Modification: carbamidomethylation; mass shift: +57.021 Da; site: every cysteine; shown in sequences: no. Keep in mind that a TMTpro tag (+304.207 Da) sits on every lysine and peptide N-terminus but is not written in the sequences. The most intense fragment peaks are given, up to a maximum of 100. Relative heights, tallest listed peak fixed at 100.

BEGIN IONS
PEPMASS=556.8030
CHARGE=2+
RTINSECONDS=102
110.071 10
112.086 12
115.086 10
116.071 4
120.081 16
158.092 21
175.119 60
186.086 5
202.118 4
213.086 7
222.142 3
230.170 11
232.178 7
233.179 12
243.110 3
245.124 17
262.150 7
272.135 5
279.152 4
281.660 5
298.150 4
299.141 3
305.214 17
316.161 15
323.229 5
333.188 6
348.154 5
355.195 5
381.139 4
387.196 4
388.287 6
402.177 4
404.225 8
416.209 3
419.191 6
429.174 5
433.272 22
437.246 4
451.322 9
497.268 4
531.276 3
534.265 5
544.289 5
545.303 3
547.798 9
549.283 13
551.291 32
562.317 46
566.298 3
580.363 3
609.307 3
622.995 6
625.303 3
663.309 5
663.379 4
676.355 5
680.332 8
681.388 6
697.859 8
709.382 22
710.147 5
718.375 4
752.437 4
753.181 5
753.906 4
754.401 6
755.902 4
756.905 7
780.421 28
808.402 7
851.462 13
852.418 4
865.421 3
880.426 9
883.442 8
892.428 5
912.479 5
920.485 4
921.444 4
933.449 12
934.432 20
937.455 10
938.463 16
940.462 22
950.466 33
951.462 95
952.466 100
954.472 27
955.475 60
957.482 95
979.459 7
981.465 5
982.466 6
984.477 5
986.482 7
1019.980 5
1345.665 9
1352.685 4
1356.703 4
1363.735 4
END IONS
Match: QEFAASR
Conf.: 99%
Elemental formula: C42[13C]7H78N12[15N]2O15
Error: -2.9 ppm
Matched intensity: 32%
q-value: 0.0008
Stretches of unproven order: none
Matched peaks: [(112.086, "immonium R-NH3"), (120.081, "immonium F"), (158.092, "y(1)-NH3"), (175.119, "y(1)"), (245.124, "y(2)-NH3"), (262.150, "y(2)"), (305.214, "tag ion"), (316.161, "y(3)-NH3"), (333.188, "y(3)"), (348.154, "internal EFA"), (387.196, "y(4)-NH3"), (404.225, "y(4)"), (419.191, "internal EFAA"), (433.272, "b(1)"), (534.265, "y(5)-NH3"), (547.798, "precursor-H2O^2+"), (551.291, "y(5)"), (562.317, "b(2)"), (663.309, "y(6)-NH3"), (680.332, "y(6)"), (681.388, "a(3)"), (709.382, "b(3)"), (780.421, "b(4)"), (851.462, "b(5)"), (920.485, "b(6)-H2O")]

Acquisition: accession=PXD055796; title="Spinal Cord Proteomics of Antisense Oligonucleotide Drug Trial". The sample was prepared from Homo sapiens. The sample: run type: fraction series; material: spinal cord tissue; extract: high-pH reversed-phase peptide fraction; fraction: 55. The protein sample was treated with trypsin for digestion. The fragmentation method was HCD, and the measurements were made on Orbitrap Astral.